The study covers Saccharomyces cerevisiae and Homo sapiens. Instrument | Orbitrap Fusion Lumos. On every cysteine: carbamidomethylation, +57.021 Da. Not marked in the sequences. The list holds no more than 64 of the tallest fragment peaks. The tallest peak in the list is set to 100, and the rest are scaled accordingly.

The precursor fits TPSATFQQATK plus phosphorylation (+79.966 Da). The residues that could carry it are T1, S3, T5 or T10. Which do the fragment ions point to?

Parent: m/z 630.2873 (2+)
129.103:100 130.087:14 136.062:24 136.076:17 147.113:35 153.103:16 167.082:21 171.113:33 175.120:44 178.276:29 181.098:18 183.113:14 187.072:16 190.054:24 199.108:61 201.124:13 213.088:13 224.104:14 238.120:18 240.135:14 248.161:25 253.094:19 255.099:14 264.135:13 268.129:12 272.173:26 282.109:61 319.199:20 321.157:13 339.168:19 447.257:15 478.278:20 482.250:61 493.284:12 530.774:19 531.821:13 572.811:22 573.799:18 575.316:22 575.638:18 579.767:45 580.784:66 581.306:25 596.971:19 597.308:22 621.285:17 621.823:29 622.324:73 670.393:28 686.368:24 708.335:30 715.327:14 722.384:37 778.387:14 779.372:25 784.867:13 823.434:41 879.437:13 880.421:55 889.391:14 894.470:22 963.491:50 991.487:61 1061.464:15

When tested against b2 at 199.108, y10++ at 579.767 and y9 at 1061.464, the placement at S3 holds and the placement at T1 does not. A fit to y7 at 823.434 and y8 at 894.470 is obtained with S3 and not with T5. Modification at S3 explains y2 at 248.161, y6 at 722.384 and y7 at 823.434; modification at T10 does not. Assigned site S3: TPS[Phospho]ATFQQATK.

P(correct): 99%
Peak labels:
129.103 y1-H2O
199.108 b2
482.250 y9-H3PO4++
963.491 y9-H3PO4
579.767 y10++
823.434 y7
722.384 y6
147.113 y1
171.113 a2
248.161 y2
581.306 parent-H3PO4++
894.470 y8
575.316 y5
319.199 y3
530.774 y10-H3PO4++
339.168 b4-H3PO4
181.098 b2-H2O
621.285 parent-H2O++
447.257 y4
1061.464 y9
130.087 y1-NH3
268.129 b3-H3PO4